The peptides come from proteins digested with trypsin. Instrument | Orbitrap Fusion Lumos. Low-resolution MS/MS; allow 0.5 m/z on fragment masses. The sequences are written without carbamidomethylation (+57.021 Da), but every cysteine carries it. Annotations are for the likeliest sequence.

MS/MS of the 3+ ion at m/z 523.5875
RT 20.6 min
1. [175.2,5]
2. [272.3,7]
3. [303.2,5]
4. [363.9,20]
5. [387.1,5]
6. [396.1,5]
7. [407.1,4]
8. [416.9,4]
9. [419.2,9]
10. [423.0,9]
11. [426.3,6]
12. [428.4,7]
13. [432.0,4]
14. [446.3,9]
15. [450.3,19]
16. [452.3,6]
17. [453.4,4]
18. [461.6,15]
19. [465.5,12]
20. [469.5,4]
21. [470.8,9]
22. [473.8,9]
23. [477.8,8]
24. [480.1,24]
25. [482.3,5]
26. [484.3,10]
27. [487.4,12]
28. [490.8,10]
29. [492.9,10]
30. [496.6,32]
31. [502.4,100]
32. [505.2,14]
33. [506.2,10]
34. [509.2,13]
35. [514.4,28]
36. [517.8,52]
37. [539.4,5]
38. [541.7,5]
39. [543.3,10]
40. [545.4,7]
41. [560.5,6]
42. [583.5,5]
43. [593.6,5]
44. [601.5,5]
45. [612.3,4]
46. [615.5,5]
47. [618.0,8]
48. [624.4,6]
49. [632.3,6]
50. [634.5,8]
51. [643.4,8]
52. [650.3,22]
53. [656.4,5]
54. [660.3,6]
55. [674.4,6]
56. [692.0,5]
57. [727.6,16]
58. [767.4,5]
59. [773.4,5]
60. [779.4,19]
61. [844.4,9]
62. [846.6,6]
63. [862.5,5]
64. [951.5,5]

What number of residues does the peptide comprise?
12 amino acid residues.

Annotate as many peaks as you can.
175.2 → y1 +R
303.2 → y2 +Q
450.3 → y3 +F
650.3 → y5 +EA
779.4 → y6 +E
656.4 → y10 2+
514.4 → b4
643.4 → b5 +E
560.5 → b9 2+
423.0 → b10 3+ +F
632.3 → y5-H2O
517.8 → precursor-H2O 3+

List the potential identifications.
{"TRKQEM[+15.9949]EEAFQR": "99%"}